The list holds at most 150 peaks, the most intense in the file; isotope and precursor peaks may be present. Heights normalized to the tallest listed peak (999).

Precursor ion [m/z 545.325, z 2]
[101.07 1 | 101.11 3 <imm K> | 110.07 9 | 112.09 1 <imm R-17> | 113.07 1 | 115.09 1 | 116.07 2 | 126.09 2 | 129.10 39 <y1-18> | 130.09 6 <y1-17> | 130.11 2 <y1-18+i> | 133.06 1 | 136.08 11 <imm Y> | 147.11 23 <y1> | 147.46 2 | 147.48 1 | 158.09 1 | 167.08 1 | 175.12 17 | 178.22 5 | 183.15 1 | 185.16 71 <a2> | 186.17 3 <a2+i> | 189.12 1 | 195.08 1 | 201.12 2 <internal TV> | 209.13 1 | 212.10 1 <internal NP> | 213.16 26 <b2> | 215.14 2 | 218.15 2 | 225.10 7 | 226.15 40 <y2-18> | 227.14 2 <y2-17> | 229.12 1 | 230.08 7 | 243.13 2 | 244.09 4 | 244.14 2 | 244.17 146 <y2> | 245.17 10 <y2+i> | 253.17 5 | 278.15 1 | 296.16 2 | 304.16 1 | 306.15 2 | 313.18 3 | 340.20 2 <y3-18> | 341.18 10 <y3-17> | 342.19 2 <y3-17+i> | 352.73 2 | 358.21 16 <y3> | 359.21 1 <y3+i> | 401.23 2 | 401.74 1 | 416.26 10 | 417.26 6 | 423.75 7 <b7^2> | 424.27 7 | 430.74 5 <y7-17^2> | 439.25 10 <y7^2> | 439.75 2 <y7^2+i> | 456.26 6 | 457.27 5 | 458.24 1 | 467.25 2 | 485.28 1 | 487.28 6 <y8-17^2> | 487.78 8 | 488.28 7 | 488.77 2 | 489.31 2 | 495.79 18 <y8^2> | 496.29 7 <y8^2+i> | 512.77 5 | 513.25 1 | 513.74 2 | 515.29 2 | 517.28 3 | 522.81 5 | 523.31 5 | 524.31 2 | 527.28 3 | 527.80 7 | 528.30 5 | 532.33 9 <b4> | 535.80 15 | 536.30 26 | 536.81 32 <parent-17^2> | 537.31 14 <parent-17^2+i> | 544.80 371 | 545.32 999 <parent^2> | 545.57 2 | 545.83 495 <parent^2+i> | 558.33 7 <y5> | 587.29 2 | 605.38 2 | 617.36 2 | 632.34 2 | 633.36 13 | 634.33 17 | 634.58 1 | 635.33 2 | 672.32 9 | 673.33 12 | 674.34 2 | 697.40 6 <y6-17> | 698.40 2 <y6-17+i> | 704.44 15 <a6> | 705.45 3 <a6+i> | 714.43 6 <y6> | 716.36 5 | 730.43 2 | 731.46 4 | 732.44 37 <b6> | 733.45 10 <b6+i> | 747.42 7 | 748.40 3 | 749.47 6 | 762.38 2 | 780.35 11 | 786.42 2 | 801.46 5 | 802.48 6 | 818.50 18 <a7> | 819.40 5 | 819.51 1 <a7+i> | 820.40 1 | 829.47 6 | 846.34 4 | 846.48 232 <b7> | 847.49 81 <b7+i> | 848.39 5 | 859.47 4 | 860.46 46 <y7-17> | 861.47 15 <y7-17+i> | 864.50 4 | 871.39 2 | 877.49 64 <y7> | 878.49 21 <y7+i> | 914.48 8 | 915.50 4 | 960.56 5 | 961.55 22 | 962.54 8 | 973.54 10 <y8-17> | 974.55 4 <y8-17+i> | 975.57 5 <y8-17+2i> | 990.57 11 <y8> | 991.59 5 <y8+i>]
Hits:
  VIYRTVNPK [99%]
Modifications: none
Monoisotopic mass: 1088.6342 Da
Intensity explained: 77%
Cleavages seen: 7 of 8
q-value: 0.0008
Residues whose order the peaks leave open: T5-V6
Likely co-fragmented peptide: LRADTDLQR, charge 2, m/z 544.30; its peaks: y1 175.12, y3 416.26, b4 456.26, y5 632.34, b6 672.32

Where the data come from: Sample conditions: run type: standard; material: synthetic tryptic peptide pool. Instrument used: Orbitrap Fusion ETD. Fragmentation used: HCD. Sample: chemically synthesised peptides.